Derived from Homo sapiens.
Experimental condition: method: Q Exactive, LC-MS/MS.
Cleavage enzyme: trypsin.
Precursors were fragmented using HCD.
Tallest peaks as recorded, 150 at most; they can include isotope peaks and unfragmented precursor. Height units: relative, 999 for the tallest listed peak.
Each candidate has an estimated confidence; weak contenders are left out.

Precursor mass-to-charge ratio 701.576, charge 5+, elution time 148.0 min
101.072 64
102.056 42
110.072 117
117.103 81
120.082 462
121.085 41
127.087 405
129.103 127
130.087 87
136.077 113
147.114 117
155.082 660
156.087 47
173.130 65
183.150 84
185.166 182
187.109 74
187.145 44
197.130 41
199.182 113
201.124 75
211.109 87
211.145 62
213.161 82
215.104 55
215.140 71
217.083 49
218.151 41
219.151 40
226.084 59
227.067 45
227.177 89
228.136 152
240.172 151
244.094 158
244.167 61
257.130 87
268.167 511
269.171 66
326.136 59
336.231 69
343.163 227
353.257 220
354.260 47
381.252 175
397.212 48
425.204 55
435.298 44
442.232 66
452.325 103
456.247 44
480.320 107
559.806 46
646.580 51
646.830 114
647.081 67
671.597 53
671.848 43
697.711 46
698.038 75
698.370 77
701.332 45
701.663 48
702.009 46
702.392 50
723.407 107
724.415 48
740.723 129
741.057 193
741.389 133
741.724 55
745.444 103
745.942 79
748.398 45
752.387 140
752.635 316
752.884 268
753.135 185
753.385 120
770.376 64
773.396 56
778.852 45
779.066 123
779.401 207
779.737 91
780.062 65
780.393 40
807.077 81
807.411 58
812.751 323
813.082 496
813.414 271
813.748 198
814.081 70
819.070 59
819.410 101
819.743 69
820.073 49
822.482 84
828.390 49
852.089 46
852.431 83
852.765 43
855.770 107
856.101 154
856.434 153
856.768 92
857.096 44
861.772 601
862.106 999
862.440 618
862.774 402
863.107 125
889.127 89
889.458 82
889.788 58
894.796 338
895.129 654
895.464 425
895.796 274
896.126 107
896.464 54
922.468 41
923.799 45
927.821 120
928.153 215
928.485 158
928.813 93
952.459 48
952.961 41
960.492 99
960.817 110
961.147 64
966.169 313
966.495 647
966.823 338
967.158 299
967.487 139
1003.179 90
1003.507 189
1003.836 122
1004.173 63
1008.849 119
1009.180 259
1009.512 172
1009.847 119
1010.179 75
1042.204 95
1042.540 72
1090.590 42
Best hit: GPLLVQDVVFTDEMAHFDRERIPERVVHAK
Confidence: firm, 99%
Formula: C156H247N45O45S; Share of listed intensity explained: 66%; Backbone bonds with an ion: 16 of 29; Organism: Homo sapiens
Peak identities:
862.106: y21 3+ M+1
155.082: b2
895.129: y22 3+ M+1
862.440: y21 3+ M+2
861.772: y21 3+
268.167: b3
813.082: y20 3+ M+1
120.082: F immonium
895.464: y22 3+ M+2
127.087: a2
862.774: y21 3+ M+3
894.796: y22 3+
812.751: y20 3+
966.169: y24 3+
895.796: y22 3+ M+3
813.414: y20 3+ M+2
1009.180: y25 3+ M+1
343.163: VQD internal
353.257: a4
928.153: y23 3+ M+1
779.401: y19 3+ M+1
813.748: y20 3+ M+3
741.057: y18 3+ M+1
185.166: LV-CO internal
381.252: b4
1009.512: y25 3+ M+2
928.485: y23 3+ M+2
244.094: QD internal
228.136: VQ internal
240.172: a3
741.389: y18 3+ M+2
740.723: y18 3+
129.103: y1-H2O
779.066: y19 3+
927.821: y23 3+
1008.849: y25 3+
1009.847: y25 3+ M+3
110.072: H immonium
147.114: y1
199.182: LL-CO internal
480.320: b5
723.407: b7
745.444: y12 2+
452.325: a5
819.410: b21 3+
928.813: y23 3+ M+3
779.737: y19 3+ M+2
227.177: LL internal
130.087: y1-NH3
822.482: b8
183.150: PL-CO internal
213.161: LV internal
745.942: y12 2+ M+1
201.124: y2-NH3
187.109: DV-CO internal
819.743: b21 3+ M+1
269.171: b3 M+1
442.232: VQDV internal
101.072: Q immonium
211.145: PL internal
741.724: y18 3+ M+3
215.104: DV internal
217.083: TD internal
820.073: b21 3+ M+2
724.415: b7 M+1
354.260: a4 M+1
156.087: b2 M+1
697.711: y17 3+
456.247: LVQD internal
102.056: E immonium
121.085: F immonium M+1
218.151: y2